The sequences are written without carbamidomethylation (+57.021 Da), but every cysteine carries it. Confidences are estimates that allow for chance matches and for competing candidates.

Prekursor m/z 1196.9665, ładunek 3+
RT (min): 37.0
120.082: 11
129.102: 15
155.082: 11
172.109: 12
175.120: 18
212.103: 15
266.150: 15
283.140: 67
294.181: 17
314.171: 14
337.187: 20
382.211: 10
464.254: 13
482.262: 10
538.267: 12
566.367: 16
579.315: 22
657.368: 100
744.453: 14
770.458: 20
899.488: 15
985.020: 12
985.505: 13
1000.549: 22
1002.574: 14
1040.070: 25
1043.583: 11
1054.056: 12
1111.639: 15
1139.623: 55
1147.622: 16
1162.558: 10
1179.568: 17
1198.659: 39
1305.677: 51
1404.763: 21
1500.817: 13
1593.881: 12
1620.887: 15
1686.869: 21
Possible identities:
1. TAGPSYPRPVIPPVSTPGQPNAVGTFTEIPASNIR, probability 0.90
Modified residues: none; Formula: C161H254N44O49; Mass error: +1.1 ppm; Share of listed intensity explained: 65%; Cleavages seen: 11 of 34; Species: Homo sapiens; Measured neutral mass: 3587.878 Da; Residues the ladder does not order: T1-I11, P12-T16, P17-Q19, P20-A22, G24-T25, P30-I34
Labelled peaks: y1 = 175.120; y6 = 657.368; y7 = 770.458; y8 = 899.488; y9 = 1000.549; y10 = 1147.622; y12 = 1305.677; y13 = 1404.763; y16 = 1686.869; y19^2 = 985.020; b11 = 1139.623; b16 = 1620.887; b2-18 = 155.082; b3-18 = 212.103; a11 = 1111.639; internal PGQ = 283.140; internal PPV = 294.181; internal PNAV = 382.211; internal PPVST = 482.262; internal PPVSTP = 579.315; immonium F = 120.082

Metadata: The biological material was derived from Homo sapiens. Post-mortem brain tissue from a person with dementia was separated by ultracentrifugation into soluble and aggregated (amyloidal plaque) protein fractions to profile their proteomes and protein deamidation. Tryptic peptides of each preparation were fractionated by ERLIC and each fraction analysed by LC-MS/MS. Sample conditions: run type: fraction series; material: post-mortem brain tissue; clinical group: dementia; fraction: ERLIC fraction 04. MS2 fragmentation method: HCD.